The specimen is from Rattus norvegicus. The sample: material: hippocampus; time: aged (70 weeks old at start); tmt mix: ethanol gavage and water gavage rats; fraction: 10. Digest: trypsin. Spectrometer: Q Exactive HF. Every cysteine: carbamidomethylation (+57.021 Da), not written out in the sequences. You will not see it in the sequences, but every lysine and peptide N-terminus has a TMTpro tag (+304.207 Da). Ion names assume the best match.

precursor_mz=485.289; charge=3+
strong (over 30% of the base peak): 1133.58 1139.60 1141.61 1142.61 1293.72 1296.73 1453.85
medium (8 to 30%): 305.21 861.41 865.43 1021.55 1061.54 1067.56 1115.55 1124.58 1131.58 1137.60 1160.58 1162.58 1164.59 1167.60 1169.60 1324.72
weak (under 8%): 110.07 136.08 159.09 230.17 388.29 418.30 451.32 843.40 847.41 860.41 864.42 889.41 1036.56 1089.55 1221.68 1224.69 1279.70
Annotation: none made
Best hit: not identified
Precursor neutral mass: 1452.845 Da